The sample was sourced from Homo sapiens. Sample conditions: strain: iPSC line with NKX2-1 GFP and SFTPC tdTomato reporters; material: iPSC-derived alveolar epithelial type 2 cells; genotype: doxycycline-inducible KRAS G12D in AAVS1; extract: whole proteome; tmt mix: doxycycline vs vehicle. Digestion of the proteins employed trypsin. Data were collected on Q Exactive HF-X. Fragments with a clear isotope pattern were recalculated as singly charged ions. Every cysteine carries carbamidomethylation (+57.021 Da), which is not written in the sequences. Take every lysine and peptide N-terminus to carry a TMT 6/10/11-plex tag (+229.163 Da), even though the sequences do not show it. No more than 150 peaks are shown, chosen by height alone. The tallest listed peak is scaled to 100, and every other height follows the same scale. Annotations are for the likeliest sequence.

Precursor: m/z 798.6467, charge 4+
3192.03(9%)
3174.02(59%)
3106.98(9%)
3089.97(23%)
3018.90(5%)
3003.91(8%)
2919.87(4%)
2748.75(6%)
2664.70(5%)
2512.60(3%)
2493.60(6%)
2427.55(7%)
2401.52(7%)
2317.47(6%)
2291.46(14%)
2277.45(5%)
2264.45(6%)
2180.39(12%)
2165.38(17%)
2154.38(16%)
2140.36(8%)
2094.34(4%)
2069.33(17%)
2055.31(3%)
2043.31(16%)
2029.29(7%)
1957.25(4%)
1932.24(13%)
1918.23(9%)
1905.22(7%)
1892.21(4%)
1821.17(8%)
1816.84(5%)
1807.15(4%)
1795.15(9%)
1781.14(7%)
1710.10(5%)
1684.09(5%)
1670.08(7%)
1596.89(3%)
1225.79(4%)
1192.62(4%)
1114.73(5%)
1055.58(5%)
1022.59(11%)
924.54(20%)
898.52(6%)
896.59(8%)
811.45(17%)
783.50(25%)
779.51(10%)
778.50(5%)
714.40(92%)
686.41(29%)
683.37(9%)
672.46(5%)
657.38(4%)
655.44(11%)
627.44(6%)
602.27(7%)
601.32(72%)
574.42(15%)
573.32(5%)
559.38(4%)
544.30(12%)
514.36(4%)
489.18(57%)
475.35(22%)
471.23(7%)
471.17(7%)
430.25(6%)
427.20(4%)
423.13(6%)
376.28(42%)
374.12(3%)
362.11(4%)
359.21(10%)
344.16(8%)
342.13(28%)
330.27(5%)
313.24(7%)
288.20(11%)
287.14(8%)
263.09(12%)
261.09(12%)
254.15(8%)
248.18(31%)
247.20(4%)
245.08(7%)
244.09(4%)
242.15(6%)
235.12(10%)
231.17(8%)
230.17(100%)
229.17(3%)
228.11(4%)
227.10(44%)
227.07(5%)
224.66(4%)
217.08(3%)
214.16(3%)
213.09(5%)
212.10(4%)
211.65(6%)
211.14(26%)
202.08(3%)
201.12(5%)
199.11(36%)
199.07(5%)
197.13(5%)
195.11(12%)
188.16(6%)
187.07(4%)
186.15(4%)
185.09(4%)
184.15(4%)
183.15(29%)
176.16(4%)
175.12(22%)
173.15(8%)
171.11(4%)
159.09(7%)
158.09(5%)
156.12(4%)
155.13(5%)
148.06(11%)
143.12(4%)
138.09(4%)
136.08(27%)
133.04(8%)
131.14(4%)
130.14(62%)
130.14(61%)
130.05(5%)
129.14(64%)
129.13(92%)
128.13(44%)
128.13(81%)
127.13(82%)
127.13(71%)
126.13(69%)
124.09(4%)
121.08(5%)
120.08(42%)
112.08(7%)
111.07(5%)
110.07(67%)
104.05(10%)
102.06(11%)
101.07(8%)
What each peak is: 101.07 = Q immonium, 102.06 = E immonium, 104.05 = M immonium, 120.08 = F immonium, 121.08 = F immonium isotope, 126.13 = reporter ion, 127.13 = reporter ion, 127.13 = reporter ion, 128.13 = reporter ion, 128.13 = reporter ion, 129.13 = reporter ion, 129.14 = reporter ion, 130.05 = y1-H2O, 130.14 = reporter ion, 130.14 = reporter ion, 131.14 = reporter ion, 133.04 = C(cam) immonium, 148.06 = y1, 230.17 = cleaved tag, 231.17 = cleaved tag isotope, 245.08 = y2-H2O, 263.09 = y2, 342.13 = internal PED, 359.21 = b1, 362.11 = internal SNC, 374.12 = y3-H2O, 423.13 = internal CFD, 430.25 = b2, 471.17 = y4-H2O, 471.23 = internal PIME, 489.18 = y4, 544.30 = b3, 573.32 = a4, 601.32 = b4, 602.27 = y5, 655.44 = internal PSKI, 657.38 = internal DPSK, 686.41 = a5, 714.40 = b5, 783.50 = internal PSKIQ, 811.45 = b6, 924.54 = b7, 1055.58 = b8
Candidates:
  EANGLPIMESNCFDPSKIQLPEDE [0.99]
PTMs: only the fixed ones
Error: +0.3 ppm
Bond coverage: 12 of 23
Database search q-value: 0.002
Order taken from the database: E9-Q19, P21-E22